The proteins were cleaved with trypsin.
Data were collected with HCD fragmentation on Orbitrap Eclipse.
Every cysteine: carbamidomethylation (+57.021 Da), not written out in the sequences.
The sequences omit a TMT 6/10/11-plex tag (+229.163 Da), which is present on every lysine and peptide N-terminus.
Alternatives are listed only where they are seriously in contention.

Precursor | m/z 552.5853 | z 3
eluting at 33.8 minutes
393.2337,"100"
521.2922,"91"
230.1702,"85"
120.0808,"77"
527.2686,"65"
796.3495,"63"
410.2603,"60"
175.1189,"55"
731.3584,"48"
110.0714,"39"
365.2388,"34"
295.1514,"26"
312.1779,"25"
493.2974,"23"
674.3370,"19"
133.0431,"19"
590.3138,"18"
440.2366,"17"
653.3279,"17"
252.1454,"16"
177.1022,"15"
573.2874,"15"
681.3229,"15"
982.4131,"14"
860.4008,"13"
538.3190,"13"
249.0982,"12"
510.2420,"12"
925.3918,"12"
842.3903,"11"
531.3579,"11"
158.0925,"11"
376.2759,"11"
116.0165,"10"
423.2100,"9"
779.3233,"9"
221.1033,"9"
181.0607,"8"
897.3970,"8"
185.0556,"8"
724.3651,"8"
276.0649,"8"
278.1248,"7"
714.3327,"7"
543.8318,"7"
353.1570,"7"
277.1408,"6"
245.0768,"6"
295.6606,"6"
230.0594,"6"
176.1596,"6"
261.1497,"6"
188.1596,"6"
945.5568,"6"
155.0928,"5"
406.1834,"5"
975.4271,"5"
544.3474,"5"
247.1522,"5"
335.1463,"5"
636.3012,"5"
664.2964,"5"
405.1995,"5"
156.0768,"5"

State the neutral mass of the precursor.
It is 1654.734 Da, since (m/z − 1.00728) × 3 gives that value.

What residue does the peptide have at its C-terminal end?
Residue: arginine (R).

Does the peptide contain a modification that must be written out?
No modifications to list.

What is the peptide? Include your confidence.
YQCDEGFSQHR
Chance of being right: 0.99
Competing matches: none found

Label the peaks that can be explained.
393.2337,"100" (b1)
521.2922,"91" (b2)
230.1702,"85" (tag ion)
120.0808,"77" (Imm-F)
527.2686,"65" (y4)
796.3495,"63" (b4)
410.2603,"60" (unknown)
175.1189,"55" (y1)
731.3584,"48" (y6)
110.0714,"39" (Imm-H)
365.2388,"34" (a1)
295.1514,"26" (y2-NH3)
312.1779,"25" (y2)
493.2974,"23" (a2)
674.3370,"19" (y5)
133.0431,"19" (Imm-C(cam))
590.3138,"18" (unknown)
440.2366,"17" (y3)
653.3279,"17" (a3)
252.1454,"16" (unknown)
177.1022,"15" (unknown)
573.2874,"15" (unknown)
681.3229,"15" (b3)
982.4131,"14" (b6)
860.4008,"13" (y7)
538.3190,"13" (unknown)
249.0982,"12" (unknown)
510.2420,"12" (y4-NH3)
925.3918,"12" (b5)
842.3903,"11" (y7-H2O)
531.3579,"11" (unknown)
158.0925,"11" (y1-NH3)
376.2759,"11" (unknown)
116.0165,"10" (unknown)
423.2100,"9" (y3-NH3)
779.3233,"9" (b4-NH3)
221.1033,"9" (unknown)
181.0607,"8" (unknown)
897.3970,"8" (a5)
185.0556,"8" (unknown)
724.3651,"8" (unknown)
276.0649,"8" (int. CD)
278.1248,"7" (unknown)
714.3327,"7" (y6-NH3)
543.8318,"7" (unknown)
353.1570,"7" (int. SQH)
277.1408,"6" (unknown)
245.0768,"6" (int. DE)
295.6606,"6" (unknown)
230.0594,"6" (unknown)
176.1596,"6" (unknown)
261.1497,"6" (unknown)
188.1596,"6" (unknown)
945.5568,"6" (unknown)
155.0928,"5" (unknown)
406.1834,"5" (unknown)
975.4271,"5" (y8)
544.3474,"5" (unknown)
247.1522,"5" (unknown)
335.1463,"5" (int. SQH-H2O)
636.3012,"5" (unknown)
664.2964,"5" (b3-NH3)
405.1995,"5" (unknown)
156.0768,"5" (unknown)

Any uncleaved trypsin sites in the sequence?
None.

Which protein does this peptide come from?
Neurocan core protein (Ncan, P55066), residues 1194 to 1204.

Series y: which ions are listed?
y1, y2, y3, y4, y5, y6, y7 and y8.

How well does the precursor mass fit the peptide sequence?
The m/z calculates to 552.5860, so the error is -1.2 ppm.